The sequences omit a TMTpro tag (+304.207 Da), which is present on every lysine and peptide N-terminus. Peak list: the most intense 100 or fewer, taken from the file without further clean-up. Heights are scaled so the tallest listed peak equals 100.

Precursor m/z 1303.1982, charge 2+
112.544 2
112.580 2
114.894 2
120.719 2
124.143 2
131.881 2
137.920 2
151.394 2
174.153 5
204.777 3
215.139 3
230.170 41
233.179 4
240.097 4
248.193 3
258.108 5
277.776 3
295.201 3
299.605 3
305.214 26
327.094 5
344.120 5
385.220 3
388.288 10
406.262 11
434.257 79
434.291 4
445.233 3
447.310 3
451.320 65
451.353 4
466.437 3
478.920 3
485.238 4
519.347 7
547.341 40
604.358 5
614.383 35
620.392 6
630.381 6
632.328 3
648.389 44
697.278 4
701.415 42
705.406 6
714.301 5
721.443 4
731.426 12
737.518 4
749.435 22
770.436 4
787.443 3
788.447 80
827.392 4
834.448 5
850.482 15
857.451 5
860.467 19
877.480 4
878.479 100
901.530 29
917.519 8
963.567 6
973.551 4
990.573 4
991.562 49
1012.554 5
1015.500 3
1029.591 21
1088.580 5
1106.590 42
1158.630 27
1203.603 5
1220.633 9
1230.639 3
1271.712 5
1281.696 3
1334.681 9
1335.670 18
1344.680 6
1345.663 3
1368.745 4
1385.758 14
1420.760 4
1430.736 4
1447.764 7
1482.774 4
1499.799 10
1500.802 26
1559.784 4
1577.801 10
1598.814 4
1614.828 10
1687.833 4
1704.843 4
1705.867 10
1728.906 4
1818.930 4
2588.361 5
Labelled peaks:
451.320,y1 +K
614.383,y2 +Y
701.415,y3 +S
788.447,y4 +S
901.530,y5 +I
1029.591,y6 +Q
1158.630,y7 +E
1271.712,y8 +I
1385.758,y9 +N
1499.799,y10 +N
1614.828,y11 +D
434.257,b1 +E
547.341,b2 +L
648.389,b3 +T
749.435,b4 +T
878.479,b5 +E
991.562,b6 +I
1106.590,b7 +D
1220.633,b8 +N
1334.681,b9 +N
1447.764,b10 +I
434.291,y1-NH3
770.436,y4-H2O
1012.554,y6-NH3
1482.774,y10-NH3
630.381,b3-H2O
731.426,b4-H2O
860.467,b5-H2O
973.551,b6-H2O
1088.580,b7-H2O
1203.603,b8-NH3
1430.736,b10-NH3
1559.784,b11-NH3
1687.833,b12-NH3
406.262,a1
519.347,a2
620.392,a3
721.443,a4
850.482,a5
963.567,a6
215.139,int LT
240.097,int EQ-H2O
258.108,int EQ
344.120,int DNN
445.233,int LTTE
485.238,int NIEQ
305.214,tag ion
Best candidate: ELTTEIDNNIEQISSYK, 99%
Chemical formula: C101[13C]14H187N23[15N]4O40; Precursor mass error: +1.5 ppm; Share of listed intensity explained: 76%; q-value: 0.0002; Species: Homo sapiens; Precursor neutral mass: 2604.382 Da; Order taken from the database: none

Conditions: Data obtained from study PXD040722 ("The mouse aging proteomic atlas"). organism=Mus musculus. Experimental condition: strain: C57BL/6J; genotype: wild type; mixed in run: ages 6, 15, 24 and 30 months. Proteolytic enzyme: trypsin. Mass spectrometer: Orbitrap Fusion Lumos.